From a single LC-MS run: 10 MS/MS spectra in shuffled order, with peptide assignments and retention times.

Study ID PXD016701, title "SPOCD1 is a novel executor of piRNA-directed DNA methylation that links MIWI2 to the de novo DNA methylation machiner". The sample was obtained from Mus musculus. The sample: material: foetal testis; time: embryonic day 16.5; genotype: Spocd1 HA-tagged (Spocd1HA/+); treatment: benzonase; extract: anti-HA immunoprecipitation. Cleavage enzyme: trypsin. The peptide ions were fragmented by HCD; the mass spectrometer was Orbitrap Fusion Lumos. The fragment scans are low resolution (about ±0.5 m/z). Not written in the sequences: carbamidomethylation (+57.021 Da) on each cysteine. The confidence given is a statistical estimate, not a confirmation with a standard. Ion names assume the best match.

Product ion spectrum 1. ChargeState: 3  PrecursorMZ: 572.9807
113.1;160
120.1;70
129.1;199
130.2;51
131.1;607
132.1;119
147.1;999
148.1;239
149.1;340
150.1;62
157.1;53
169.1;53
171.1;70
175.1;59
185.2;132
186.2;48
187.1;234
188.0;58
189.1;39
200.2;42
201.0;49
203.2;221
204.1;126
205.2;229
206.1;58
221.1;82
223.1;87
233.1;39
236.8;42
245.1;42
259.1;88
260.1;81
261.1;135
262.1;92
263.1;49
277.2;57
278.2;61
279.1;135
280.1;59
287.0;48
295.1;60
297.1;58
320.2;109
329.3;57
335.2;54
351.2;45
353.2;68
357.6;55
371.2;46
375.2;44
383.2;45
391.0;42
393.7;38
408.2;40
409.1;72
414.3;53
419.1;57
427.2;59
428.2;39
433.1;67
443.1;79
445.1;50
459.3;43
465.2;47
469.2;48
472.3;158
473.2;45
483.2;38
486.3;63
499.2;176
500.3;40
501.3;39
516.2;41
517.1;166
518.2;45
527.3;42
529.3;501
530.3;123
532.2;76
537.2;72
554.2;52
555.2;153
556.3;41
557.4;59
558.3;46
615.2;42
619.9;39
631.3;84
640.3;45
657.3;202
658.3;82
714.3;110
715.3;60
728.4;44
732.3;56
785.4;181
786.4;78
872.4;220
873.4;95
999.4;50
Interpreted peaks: 175.1 = y1, 262.1 = y2, 375.2 = y3, 472.3 = y4, 529.3 = y5, 657.3 = y6, 785.4 = y8, 872.4 = y9, 171.1 = b2, 433.1 = b4, 532.2 = b5, 631.3 = b6, 732.3 = b7, 157.1 = y1-H2O, 640.3 = y6-NH3, 714.3 = b7-H2O, 120.1 = imm F, 473.2 = y4 M+1, 530.3 = y5 M+1, 658.3 = y6 M+1, 715.3 = b7-H2O M+1, 786.4 = y8 M+1, 873.4 = y9 M+1
Assignment: IGFDVVTLSGAQGPLSR
Est. probability: 0.99
RT: 112.2 min

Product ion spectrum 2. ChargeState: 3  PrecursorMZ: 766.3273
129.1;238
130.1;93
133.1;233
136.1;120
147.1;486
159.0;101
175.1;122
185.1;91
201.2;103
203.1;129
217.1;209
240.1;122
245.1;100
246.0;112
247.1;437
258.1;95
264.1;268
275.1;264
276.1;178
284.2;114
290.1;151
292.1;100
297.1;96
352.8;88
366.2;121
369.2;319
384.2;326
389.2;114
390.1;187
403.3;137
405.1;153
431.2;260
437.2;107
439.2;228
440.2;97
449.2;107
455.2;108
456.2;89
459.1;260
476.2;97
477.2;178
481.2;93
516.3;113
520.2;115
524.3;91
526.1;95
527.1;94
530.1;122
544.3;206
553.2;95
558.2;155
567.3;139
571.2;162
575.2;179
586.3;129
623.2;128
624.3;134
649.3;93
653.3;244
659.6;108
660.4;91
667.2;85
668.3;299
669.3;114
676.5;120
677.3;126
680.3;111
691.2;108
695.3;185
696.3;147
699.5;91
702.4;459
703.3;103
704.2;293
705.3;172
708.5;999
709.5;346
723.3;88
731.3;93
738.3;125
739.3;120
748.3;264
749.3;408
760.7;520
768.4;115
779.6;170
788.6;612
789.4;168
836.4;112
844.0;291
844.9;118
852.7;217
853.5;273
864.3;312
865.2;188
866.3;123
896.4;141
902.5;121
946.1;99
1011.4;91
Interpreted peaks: 147.1 = y1, 439.2 = y3, 567.3 = y4, 668.3 = y5, 384.2 = y6(2+), 896.4 = y7, 586.3 = y9(2+), 708.5 = y11(2+), 788.6 = y12(2+), 902.5 = y14(2+), 946.1 = y15(2+), 292.1 = b2, 389.2 = b3-H2O, 476.2 = b4-H2O, 575.2 = b5-H2O, 864.3 = b7-H2O, 264.1 = a2, 1011.4 = y8 or b16(2+), 760.7 = p-H2O(3+), 136.1 = imm Y, 669.3 = y5 M+1, 865.2 = b7-H2O M+1
Assignment: QYDSVECPFCDEVTKYEK
Est. probability: 0.99
RT: 84.4 min

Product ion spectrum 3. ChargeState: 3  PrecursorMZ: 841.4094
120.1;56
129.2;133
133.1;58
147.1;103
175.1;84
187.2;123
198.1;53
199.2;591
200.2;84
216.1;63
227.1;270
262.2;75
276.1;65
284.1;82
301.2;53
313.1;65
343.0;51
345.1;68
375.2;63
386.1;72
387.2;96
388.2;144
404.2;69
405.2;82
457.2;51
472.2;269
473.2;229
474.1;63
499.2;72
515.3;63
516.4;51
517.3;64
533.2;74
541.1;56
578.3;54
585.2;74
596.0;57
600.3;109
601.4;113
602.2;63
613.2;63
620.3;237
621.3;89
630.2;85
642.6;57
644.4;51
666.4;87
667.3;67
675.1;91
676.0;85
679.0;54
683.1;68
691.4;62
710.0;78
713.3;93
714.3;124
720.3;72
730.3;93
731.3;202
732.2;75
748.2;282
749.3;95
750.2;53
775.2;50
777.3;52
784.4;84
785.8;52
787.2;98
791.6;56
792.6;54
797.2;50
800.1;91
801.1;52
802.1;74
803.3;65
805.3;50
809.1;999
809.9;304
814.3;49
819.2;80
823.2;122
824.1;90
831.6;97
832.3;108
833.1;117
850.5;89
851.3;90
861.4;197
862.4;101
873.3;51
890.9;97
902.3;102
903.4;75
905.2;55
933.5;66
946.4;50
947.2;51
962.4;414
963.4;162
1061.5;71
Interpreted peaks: 147.1 = y1, 276.1 = y2, 404.2 = y3, 533.2 = y4, 620.3 = y5, 748.2 = y6, 861.4 = y7, 962.4 = y8, 1061.5 = y9, 890.9 = y15(2+), 227.1 = b2, 284.1 = b3, 831.6 = b15(2+), 386.1 = y3-H2O, 199.2 = a2, 666.4 = y11-H2O(2+) or y17(3+), 731.3 = b13(2+) or y6-NH3, 621.3 = y5 M+1, 749.3 = y6 M+1, 862.4 = y7 M+1, 963.4 = y8 M+1
Assignment: ILGENSKPNYGCQVTIQSEQEK
Est. probability: 0.99
RT: 67.9 min

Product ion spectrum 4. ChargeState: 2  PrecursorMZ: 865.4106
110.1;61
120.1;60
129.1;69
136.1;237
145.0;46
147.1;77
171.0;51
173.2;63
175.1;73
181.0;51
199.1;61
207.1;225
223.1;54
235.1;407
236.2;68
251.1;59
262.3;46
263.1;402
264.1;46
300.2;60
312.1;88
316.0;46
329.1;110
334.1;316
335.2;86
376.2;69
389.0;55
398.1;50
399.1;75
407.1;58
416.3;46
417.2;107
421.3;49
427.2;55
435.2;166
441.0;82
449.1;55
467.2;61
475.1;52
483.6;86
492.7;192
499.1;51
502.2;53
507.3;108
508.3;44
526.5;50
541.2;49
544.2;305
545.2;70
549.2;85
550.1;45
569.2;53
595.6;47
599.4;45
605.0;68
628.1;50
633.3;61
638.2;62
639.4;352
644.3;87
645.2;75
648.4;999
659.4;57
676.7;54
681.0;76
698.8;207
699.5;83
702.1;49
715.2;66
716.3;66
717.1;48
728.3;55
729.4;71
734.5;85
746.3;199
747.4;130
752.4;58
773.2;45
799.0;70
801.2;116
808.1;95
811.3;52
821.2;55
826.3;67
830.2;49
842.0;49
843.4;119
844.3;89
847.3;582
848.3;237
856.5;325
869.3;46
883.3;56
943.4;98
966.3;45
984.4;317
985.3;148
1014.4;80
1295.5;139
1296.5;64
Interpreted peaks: 175.1 = y1, 329.1 = y3, 416.3 = y4, 544.2 = y5, 659.4 = y6, 847.3 = y8, 984.4 = y9, 549.2 = y10(2+), 1295.5 = y12, 648.4 = y12(2+), 698.8 = y13(2+), 734.5 = y14(2+), 808.1 = y15(2+), 263.1 = b2, 334.1 = b3, 435.2 = b4, 633.3 = b6, 883.3 = b8, 312.1 = y3-NH3, 398.1 = y4-H2O, 399.1 = y4-NH3, 639.4 = y12-H2O(2+), 316.0 = b3-H2O, 417.2 = b4-H2O, 235.1 = a2, 407.1 = a4, 492.7 = y9(2+) or b9(2+), 746.3 = y7 or b7, 856.5 = p-H2O(2+), 110.1 = imm H, 120.1 = imm F, 545.2 = y5 M+1, 848.3 = y8 M+1, 985.3 = y9 M+1
Assignment: DFATPTLHTSDQSPGR
Est. probability: 0.99
RT: 66.9 min

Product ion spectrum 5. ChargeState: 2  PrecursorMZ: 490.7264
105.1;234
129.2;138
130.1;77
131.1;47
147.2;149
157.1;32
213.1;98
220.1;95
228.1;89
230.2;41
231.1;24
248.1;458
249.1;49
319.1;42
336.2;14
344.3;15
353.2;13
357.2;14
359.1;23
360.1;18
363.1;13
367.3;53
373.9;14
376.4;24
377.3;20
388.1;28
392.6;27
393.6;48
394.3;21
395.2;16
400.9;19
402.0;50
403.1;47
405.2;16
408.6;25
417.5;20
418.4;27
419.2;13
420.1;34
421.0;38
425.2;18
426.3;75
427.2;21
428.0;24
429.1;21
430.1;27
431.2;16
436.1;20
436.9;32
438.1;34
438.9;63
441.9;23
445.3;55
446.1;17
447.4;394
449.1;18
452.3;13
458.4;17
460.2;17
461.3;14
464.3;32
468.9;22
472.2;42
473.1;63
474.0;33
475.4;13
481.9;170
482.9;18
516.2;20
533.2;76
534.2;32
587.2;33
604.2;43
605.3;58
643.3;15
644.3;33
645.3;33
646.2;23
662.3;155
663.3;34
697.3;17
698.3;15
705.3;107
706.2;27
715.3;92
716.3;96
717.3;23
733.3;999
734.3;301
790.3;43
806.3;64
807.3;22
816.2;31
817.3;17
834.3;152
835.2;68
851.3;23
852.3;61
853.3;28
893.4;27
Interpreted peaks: 147.2 = y1, 248.1 = y2, 533.2 = y4, 662.3 = y5, 893.4 = y7, 447.4 = y7(2+), 319.1 = b3, 604.2 = b5, 834.3 = b7, 129.2 = y1-H2O, 359.1 = y3-H2O, 644.3 = y5-H2O, 645.3 = y5-NH3, 430.1 = b4-H2O, 587.2 = b5-NH3, 816.2 = b7-H2O, 220.1 = a2, 420.1 = a4, 705.3 = a6, 806.3 = a7, 715.3 = y6-H2O or b6-H2O, 716.3 = y6-NH3 or b6-NH3, 733.3 = y6 or b6, 481.9 = p-H2O(2+), 534.2 = y4 M+1, 663.3 = y5 M+1, 835.2 = b7 M+1
Assignment: SCAERETK
Est. probability: 0.99
RT: 22.9 min

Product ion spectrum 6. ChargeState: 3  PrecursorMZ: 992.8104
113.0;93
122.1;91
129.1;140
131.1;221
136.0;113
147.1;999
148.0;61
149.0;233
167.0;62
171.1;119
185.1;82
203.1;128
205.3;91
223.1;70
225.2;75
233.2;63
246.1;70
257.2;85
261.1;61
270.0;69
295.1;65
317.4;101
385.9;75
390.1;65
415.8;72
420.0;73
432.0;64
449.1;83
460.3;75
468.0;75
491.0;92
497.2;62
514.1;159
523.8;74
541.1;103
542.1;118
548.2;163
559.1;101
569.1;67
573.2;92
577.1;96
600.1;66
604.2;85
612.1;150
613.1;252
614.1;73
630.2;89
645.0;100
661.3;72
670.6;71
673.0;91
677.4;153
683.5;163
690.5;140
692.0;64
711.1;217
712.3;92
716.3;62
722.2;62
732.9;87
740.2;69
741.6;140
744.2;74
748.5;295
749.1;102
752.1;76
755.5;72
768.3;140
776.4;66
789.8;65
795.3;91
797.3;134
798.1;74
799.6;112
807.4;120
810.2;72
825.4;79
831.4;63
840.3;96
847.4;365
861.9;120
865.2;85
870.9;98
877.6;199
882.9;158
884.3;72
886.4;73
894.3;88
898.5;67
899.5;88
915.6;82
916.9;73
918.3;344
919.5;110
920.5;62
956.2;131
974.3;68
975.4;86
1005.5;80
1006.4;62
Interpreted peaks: 147.1 = y1, 246.1 = y2, 677.4 = y6, 748.5 = y7, 847.4 = y8, 918.3 = y9, 1005.5 = y10, 749.1 = y14(2+), 171.1 = b2, 270.0 = b3, 711.1 = b6, 768.3 = b7, 865.2 = b8, 840.3 = b16(2+), 129.1 = y1-H2O, 548.2 = y5 or b5, 136.0 = imm Y, 1006.4 = y10 M+1
Assignment: VAVDYYGPCQAVGVLSEYSAVAECAAVK
Est. probability: 0.99
RT: 127.9 min

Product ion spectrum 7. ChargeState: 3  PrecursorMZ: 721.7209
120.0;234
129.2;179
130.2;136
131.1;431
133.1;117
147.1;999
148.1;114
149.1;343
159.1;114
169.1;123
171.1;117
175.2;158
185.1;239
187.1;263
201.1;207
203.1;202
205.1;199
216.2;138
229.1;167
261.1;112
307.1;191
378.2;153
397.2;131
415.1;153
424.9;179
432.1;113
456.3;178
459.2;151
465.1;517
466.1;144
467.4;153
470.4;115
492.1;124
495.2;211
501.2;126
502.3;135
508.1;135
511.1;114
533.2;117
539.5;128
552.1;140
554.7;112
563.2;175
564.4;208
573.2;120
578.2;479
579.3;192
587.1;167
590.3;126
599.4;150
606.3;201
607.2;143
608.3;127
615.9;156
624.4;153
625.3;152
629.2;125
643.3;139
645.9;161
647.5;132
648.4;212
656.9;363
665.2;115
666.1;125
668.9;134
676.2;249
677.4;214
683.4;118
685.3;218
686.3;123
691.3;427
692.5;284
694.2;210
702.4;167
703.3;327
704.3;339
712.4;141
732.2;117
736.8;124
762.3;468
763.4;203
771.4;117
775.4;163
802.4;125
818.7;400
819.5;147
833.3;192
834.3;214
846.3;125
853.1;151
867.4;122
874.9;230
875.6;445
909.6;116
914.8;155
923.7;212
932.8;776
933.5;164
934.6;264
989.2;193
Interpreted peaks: 147.1 = y1, 307.1 = y2, 378.2 = y3, 465.1 = y4, 578.2 = y5, 691.3 = y6, 762.3 = y7, 833.3 = y8, 648.4 = y12(2+), 818.7 = y15(2+), 874.9 = y16(2+), 932.8 = y17(2+), 989.2 = y18(2+), 187.1 = b2, 415.1 = b4, 771.4 = b7, 736.8 = b14(2+), 656.9 = b12-H2O(2+), 159.1 = a2, 120.0 = imm F, 466.1 = y4 M+1, 579.3 = y5 M+1, 763.4 = y7 M+1
Assignment: ADLDLSRPLFTTAALLSACK
Est. probability: 0.99
RT: 121.4 min

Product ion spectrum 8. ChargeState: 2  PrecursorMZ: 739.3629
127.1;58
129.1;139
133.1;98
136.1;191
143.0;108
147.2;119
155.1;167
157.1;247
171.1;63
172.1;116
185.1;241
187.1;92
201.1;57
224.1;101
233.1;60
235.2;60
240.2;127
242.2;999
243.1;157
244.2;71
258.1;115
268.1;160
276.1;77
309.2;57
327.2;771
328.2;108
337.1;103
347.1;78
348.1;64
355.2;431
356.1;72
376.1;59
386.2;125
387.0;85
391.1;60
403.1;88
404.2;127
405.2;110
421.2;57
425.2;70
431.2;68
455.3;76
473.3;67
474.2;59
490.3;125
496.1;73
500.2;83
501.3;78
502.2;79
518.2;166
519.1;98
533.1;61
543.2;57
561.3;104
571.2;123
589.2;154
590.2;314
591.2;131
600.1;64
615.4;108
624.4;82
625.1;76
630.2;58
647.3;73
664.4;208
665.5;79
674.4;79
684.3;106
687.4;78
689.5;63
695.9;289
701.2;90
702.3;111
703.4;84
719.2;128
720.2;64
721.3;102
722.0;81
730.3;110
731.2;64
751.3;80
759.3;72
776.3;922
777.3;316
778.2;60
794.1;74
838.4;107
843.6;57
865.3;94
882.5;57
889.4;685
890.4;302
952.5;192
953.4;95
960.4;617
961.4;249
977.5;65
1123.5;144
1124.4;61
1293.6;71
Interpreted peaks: 147.2 = y1, 276.1 = y2, 404.2 = y3, 533.1 = y4, 590.2 = y5, 719.2 = y6, 776.3 = y7, 889.4 = y8, 960.4 = y9, 1123.5 = y10, 1293.6 = y12, 647.3 = y12(2+), 695.9 = y13(2+), 185.1 = b2, 242.2 = b3, 355.2 = b4, 518.2 = b5, 589.2 = b6, 702.3 = b7, 129.1 = y1-H2O, 386.2 = y3-H2O, 701.2 = y6-H2O, 224.1 = b3-H2O, 337.1 = b4-H2O, 500.2 = b5-H2O, 571.2 = b6-H2O, 684.3 = b7-H2O, 157.1 = a2, 327.2 = a4, 490.3 = a5, 561.3 = a6, 674.4 = a7, 730.3 = p-H2O(2+), 136.1 = imm Y, 356.1 = b4 M+1, 591.2 = y5 M+1, 720.2 = y6 M+1, 777.3 = y7 M+1, 890.4 = y8 M+1, 961.4 = y9 M+1, 1124.4 = y10 M+1
Assignment: SPGIYALGEGEQEK
Est. probability: 0.99
RT: 73.4 min

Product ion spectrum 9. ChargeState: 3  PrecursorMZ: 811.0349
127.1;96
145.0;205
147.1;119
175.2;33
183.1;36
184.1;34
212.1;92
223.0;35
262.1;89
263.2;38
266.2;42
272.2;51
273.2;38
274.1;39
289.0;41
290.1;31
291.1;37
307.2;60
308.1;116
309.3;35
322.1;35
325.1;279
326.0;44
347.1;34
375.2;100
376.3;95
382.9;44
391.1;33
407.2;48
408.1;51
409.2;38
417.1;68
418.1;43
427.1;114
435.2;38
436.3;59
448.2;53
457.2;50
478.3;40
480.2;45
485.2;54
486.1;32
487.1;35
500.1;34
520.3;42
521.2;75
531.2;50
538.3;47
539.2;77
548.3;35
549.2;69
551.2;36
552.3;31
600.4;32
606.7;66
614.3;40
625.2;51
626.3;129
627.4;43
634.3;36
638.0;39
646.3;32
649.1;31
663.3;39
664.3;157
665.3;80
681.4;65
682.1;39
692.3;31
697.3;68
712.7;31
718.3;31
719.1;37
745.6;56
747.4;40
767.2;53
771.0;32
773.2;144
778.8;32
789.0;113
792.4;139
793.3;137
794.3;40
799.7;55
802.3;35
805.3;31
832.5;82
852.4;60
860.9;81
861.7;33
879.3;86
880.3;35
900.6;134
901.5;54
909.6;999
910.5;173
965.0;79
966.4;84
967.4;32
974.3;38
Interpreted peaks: 175.2 = y1, 448.2 = y4, 634.3 = y6, 792.4 = y8, 879.3 = y9, 966.4 = y10, 789.0 = y18(2+), 832.5 = y19(2+), 860.9 = y20(2+), 909.6 = y21(2+), 773.2 = y25(3+), 212.1 = b2, 325.1 = b3, 485.2 = b4, 614.3 = b5, 900.6 = y21-H2O(2+), 308.1 = b3-NH3, 880.3 = y9 M+1, 967.4 = y10 M+1
Assignment: NPLCEPGSSGASGGGHSSSASVSSVR
Est. probability: 0.99
RT: 54.5 min

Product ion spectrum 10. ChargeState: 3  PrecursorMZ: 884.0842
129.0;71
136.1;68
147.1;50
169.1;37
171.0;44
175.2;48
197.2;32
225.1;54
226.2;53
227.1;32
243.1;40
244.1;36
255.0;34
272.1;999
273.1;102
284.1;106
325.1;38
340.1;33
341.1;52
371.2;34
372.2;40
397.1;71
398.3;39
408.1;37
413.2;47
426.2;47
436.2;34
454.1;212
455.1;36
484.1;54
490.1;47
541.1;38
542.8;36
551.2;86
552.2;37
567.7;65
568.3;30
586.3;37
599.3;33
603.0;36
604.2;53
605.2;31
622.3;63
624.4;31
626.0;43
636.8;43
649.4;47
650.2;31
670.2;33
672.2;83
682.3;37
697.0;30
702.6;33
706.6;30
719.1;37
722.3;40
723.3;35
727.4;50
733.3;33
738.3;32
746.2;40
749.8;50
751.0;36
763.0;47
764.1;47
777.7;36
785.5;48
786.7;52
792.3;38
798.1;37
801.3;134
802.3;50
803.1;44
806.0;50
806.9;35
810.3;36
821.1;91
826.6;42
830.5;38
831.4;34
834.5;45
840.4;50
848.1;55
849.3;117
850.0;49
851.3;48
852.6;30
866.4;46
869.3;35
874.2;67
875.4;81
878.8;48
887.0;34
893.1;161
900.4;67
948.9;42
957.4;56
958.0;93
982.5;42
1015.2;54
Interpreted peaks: 175.2 = y1, 272.1 = y2, 484.1 = y4, 672.2 = y6, 801.3 = y7, 900.4 = y8, 821.1 = y14(2+), 893.1 = y16(2+), 225.1 = b2, 340.1 = b3, 397.1 = b4, 454.1 = b5, 551.2 = b6, 622.3 = b7, 866.4 = b9, 604.2 = b7-H2O, 849.3 = b9-NH3 or y15(2+), 136.1 = imm Y, 455.1 = b5 M+1, 552.2 = b6 M+1, 802.3 = y7 M+1
Assignment: [Gln->pyro-Glu]-QLDGGPADESGPRPVQYVESTPDPR
Est. probability: 0.99
RT: 90.8 min